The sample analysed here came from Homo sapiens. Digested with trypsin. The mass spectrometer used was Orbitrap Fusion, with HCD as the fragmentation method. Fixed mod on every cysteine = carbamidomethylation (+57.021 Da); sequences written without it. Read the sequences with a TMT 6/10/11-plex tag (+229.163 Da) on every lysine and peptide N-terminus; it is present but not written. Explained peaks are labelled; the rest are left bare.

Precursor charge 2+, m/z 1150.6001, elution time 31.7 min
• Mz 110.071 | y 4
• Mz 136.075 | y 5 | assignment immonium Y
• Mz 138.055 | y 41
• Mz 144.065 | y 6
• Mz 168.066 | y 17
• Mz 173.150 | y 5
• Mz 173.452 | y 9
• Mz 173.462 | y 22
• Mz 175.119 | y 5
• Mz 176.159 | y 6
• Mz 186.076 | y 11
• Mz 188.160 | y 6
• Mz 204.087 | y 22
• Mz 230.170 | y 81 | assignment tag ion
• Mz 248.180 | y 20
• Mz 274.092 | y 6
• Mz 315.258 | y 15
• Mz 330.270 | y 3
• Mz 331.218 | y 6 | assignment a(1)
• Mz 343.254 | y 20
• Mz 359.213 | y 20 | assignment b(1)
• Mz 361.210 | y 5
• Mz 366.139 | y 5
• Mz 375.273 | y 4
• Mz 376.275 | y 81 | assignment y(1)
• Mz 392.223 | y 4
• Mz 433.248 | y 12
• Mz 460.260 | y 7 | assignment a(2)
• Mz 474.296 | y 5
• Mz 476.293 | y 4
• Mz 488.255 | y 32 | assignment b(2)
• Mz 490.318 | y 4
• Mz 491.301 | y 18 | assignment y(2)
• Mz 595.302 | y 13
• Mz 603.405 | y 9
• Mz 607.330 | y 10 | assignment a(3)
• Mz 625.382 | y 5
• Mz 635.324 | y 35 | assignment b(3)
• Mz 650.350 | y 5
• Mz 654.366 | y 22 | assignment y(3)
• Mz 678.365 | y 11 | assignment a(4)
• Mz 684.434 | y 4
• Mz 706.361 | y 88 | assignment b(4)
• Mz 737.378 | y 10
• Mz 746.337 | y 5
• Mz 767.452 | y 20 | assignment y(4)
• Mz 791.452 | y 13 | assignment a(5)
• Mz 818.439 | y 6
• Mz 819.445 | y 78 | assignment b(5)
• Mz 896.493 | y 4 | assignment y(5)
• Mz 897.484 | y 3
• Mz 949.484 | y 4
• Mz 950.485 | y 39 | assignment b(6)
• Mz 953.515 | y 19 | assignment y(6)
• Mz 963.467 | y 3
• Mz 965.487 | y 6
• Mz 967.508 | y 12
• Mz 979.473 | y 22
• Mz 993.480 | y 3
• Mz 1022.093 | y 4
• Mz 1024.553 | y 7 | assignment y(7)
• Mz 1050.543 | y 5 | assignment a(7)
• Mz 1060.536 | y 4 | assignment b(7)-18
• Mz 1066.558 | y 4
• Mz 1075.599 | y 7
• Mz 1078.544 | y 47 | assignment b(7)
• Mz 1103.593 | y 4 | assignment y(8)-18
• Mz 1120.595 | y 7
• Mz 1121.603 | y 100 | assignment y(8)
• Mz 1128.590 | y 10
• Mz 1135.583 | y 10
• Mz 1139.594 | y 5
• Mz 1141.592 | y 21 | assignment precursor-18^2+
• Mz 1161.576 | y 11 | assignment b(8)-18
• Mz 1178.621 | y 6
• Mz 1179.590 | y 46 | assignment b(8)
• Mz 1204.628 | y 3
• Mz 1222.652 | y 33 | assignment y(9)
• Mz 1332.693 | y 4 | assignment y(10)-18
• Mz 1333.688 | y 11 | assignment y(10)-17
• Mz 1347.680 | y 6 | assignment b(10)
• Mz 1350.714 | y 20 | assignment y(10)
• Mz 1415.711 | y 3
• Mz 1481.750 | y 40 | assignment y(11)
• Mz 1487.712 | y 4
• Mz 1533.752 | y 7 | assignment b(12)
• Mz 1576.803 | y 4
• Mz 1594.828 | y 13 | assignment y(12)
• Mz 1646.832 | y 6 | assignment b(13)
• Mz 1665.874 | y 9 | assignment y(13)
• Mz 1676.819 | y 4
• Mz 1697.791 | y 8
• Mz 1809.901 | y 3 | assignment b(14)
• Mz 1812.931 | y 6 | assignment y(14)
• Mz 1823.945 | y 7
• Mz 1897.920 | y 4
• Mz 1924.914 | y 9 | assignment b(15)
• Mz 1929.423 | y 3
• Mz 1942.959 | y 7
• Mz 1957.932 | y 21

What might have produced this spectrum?
EEFAIMQTPAGELYDK
Match confidence: 99%